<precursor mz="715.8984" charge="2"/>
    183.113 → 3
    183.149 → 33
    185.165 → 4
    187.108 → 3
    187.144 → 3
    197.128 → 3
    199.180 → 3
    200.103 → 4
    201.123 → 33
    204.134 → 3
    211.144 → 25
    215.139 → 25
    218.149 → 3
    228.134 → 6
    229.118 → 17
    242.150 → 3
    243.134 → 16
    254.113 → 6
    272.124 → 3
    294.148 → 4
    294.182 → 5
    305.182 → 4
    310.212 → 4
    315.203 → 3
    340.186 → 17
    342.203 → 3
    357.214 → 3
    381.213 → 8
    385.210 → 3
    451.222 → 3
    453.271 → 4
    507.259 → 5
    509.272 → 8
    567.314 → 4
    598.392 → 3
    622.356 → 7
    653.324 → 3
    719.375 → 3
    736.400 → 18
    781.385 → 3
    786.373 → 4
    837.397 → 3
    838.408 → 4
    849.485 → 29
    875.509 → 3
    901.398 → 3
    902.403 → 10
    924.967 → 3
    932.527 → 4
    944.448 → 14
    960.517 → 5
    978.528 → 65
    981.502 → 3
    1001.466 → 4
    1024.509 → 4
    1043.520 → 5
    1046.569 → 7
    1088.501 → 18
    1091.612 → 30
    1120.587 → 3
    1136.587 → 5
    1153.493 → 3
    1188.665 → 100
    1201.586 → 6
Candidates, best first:
1) IEPLEINIQSFK [secure, 99%]
Elemental formula: C66H107N15O20 | Theoretical neutral mass: 1429.7817 Da | Precursor error: +0.4 ppm | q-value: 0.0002 | Protein: Pre-mRNA-splicing helicase BRR2 (BRR2, P32639) | Location: 1541-1552
Peaks accounted for:
    183.113 → 3 [?]
    183.149 → 33 [internal PL-CO]
    185.165 → 4 [?]
    187.108 → 3 [?]
    187.144 → 3 [?]
    197.128 → 3 [?]
    199.180 → 3 [?]
    200.103 → 4 [?]
    201.123 → 33 [?]
    204.134 → 3 [?]
    211.144 → 25 [internal PL]
    215.139 → 25 [a2]
    218.149 → 3 [?]
    228.134 → 6 [internal IN]
    229.118 → 17 [?]
    242.150 → 3 [internal IQ]
    243.134 → 16 [b2]
    254.113 → 6 [?]
    272.124 → 3 [?]
    294.148 → 4 [?]
    294.182 → 5 [y2]
    305.182 → 4 [?]
    310.212 → 4 [?]
    315.203 → 3 [?]
    340.186 → 17 [b3]
    342.203 → 3 [?]
    357.214 → 3 [?]
    381.213 → 8 [y3]
    385.210 → 3 [?]
    451.222 → 3 [?]
    453.271 → 4 [b4]
    507.259 → 5 [?]
    509.272 → 8 [y4]
    567.314 → 4 [internal PLEIN]
    598.392 → 3 [?]
    622.356 → 7 [y5]
    653.324 → 3 [?]
    719.375 → 3 [y6-NH3]
    736.400 → 18 [y6]
    781.385 → 3 [?]
    786.373 → 4 [?]
    837.397 → 3 [?]
    838.408 → 4 [?]
    849.485 → 29 [y7]
    875.509 → 3 [?]
    901.398 → 3 [?]
    902.403 → 10 [?]
    924.967 → 3 [?]
    932.527 → 4 [?]
    944.448 → 14 [?]
    960.517 → 5 [y8-H2O]
    978.528 → 65 [y8]
    981.502 → 3 [?]
    1001.466 → 4 [?]
    1024.509 → 4 [?]
    1043.520 → 5 [?]
    1046.569 → 7 [?]
    1088.501 → 18 [?]
    1091.612 → 30 [y9]
    1120.587 → 3 [b10-NH3]
    1136.587 → 5 [?]
    1153.493 → 3 [?]
    1188.665 → 100 [y10]
    1201.586 → 6 [?]

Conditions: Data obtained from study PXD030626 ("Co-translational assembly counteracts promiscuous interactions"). Origin (species): Saccharomyces cerevisiae. Proteins were subjected to digestion with trypsin. The experiment used Orbitrap Fusion Lumos as its mass spectrometer. Where isotope peaks gave a fragment's charge, it was converted to its singly charged m/z.